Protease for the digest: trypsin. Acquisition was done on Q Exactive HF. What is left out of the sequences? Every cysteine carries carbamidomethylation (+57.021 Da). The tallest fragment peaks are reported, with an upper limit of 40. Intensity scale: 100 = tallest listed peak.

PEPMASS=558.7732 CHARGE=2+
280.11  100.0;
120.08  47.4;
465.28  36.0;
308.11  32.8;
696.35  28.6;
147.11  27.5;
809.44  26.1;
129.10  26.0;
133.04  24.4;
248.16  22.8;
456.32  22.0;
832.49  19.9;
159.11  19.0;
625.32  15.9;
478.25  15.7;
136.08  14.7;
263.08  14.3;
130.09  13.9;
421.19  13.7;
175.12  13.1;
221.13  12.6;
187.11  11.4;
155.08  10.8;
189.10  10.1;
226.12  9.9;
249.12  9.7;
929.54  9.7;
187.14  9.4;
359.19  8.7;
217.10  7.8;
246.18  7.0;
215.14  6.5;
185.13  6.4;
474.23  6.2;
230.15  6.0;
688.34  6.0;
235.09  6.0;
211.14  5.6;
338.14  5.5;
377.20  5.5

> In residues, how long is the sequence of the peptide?
Number of residues: 9.

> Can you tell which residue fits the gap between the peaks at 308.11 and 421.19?
Subtraction gives 113.08, which matches the residue mass of leucine or isoleucine (L/I) (113.08).

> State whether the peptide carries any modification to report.
Yes, specifically deamidation on Q7.

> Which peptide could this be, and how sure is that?
CFLAFTQ[Deamidated]TK
Chance of being right: 99%

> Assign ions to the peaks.
120.08 → Imm-F
129.10 → y1-H2O
130.09 → y1-NH3
133.04 → a1
147.11 → y1
185.13 → internal LA
221.13 → internal FT-CO
230.15 → y2-H2O
248.16 → y2
249.12 → internal FT
280.11 → a2
308.11 → b2
359.19 → y3-H2O
377.20 → y3
421.19 → b3
478.25 → y4
625.32 → y5
696.35 → y6
809.44 → y7

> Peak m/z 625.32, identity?
m/z 625.32 = y5; the last 5 residues (FTQTK), charge 1+.

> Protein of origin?
Tetranectin (CLEC3B, P05452), residues 81 to 89.

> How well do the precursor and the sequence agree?
Using the theoretical m/z of 558.7733, one obtains an error of -0.3 ppm.

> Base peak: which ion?
m/z 280.11 is due to a2, that is, the first 2 residues (CF), charge 1+, minus CO.